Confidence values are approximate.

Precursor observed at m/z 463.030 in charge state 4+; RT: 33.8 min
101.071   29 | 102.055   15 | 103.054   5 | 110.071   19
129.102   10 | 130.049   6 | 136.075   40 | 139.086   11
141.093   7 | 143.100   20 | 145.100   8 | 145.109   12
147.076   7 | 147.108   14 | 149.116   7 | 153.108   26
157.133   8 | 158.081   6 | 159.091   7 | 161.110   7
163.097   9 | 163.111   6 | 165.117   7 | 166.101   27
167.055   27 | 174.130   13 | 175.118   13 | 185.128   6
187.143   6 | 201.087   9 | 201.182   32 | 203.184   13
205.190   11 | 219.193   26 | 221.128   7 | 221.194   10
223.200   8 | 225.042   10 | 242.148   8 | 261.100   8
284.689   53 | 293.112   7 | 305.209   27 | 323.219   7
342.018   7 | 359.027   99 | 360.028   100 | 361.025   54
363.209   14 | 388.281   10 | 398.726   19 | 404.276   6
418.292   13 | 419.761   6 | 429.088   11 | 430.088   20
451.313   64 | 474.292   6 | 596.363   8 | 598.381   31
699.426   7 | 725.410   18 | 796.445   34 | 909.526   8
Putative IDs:
  K(+304.21)YEAIQLTFK(+304.21) (0.85)
  (+304.21)-KYEAIQLTFK(+304.21) (0.05)
Mods: an iTRAQ 8-plex tag on K1 and an iTRAQ 8-plex tag on K10
Chemical formula: C73[13C]14H141N19[15N]2O22
Intensity explained: 27%
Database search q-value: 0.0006
Fragment matches, assuming the first: y1 451.313; y2 598.381; y3 699.426; b2 596.363; b3 725.410; b3++ 363.209; b4 796.445; b4++ 398.726; b5 909.526; immonium Q 101.071; immonium E 102.055; immonium Y 136.075; tag ion 305.209

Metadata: Protease: trypsin. The mass spectrometer used for acquisition was Q Exactive.